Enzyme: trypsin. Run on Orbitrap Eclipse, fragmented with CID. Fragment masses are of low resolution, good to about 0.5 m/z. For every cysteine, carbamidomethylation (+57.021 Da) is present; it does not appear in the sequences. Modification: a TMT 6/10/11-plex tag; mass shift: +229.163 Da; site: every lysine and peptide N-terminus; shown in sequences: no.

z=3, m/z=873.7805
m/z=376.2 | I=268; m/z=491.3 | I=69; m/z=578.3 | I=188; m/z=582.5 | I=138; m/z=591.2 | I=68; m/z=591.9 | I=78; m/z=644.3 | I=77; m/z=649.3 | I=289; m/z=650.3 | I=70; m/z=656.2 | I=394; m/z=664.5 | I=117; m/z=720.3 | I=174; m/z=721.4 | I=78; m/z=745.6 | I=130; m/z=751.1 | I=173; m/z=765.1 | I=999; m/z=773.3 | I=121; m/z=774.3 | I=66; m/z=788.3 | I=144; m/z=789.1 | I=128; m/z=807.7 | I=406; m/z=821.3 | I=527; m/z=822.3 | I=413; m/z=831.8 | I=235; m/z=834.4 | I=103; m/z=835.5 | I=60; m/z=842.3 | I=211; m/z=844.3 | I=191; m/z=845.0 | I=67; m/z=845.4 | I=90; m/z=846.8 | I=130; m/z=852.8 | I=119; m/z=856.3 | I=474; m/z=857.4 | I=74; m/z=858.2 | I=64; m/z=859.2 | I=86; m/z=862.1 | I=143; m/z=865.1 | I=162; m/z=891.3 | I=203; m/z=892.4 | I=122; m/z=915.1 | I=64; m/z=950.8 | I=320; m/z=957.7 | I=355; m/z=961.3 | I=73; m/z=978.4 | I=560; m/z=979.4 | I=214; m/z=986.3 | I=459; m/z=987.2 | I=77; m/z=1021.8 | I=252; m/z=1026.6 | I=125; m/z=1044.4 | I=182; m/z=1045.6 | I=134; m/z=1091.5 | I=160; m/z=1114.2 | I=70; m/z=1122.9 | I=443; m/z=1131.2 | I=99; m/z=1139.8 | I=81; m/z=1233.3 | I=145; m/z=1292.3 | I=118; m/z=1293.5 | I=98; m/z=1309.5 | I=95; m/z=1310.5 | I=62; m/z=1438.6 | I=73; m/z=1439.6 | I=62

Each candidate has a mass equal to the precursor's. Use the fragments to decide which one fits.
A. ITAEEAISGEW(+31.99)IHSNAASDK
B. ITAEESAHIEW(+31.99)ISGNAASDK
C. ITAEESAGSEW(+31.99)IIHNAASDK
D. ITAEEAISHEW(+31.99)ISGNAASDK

Candidate D.

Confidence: highly likely, 90%
Marked peaks:
m/z 765.1: b11++
m/z 978.4: y8
m/z 821.3: b12++
m/z 986.3: b16++
m/z 1122.9: b19++
m/z 656.2: b10++
m/z 957.7: b7
m/z 950.8: b15++
m/z 649.3: y4
m/z 376.2: y1
m/z 1021.8: b17++
m/z 831.8: y13++
m/z 979.4: y8 isotope
m/z 891.3: y7
m/z 844.3: b6
m/z 578.3: y3
m/z 1044.4: b8
m/z 720.3: y5
m/z 865.1: b13++
m/z 1091.5: y9
m/z 788.3: y12++
m/z 1045.6: b8 isotope
m/z 1026.6: b8-H2O
m/z 892.4: y7 isotope
m/z 773.3: b5
m/z 834.4: y6
m/z 1309.5: y10
m/z 721.4: y5 isotope
m/z 644.3: b4
m/z 1438.6: y11
m/z 650.3: y4 isotope
m/z 491.3: y2
m/z 591.2: b9++
m/z 774.3: b5 isotope
m/z 915.1: y15-H2O++
m/z 1439.6: y11 isotope
m/z 835.5: y6 isotope